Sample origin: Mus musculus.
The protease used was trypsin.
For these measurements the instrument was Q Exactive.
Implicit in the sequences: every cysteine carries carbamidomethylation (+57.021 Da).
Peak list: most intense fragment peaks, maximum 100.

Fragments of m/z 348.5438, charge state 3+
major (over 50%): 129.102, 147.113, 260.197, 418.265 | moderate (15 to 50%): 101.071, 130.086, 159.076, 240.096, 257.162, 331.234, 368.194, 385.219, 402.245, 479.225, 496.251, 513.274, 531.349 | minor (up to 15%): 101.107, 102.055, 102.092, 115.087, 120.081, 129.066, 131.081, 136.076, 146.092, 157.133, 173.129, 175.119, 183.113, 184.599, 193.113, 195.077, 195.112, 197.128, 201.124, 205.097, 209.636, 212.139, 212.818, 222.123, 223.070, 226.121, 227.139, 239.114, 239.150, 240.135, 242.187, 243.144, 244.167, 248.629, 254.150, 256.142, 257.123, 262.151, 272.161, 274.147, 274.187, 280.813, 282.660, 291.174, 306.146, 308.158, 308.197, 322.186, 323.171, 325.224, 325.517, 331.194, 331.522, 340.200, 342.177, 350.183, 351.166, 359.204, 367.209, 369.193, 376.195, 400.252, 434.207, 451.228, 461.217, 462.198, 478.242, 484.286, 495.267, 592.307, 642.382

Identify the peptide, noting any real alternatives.
KQQQLSALK - very strong

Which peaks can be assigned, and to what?
147.113: y1+
260.197: y2+
331.234: y3+
418.265: y4+
209.636: y4++
531.349: y5+
257.162: b2+
385.219: b3+
193.113: b3++
513.274: b4+
129.102: y1-H2O+
130.086: y1-NH3+
242.187: y2-H2O+
400.252: y4-H2O+
201.124: y4-NH3++
642.382: y6-NH3+
239.150: b2-H2O+
240.135: b2-NH3+
367.209: b3-H2O+
368.194: b3-NH3+
184.599: b3-NH3++
495.267: b4-H2O+
496.251: b4-NH3+
248.629: b4-NH3++
101.107: a1+
131.081: internal-SA-CO
159.076: internal-SA
254.150: internal-LSA-H2O
257.123: internal-QQ
272.161: internal-LSA
101.071: immonium Q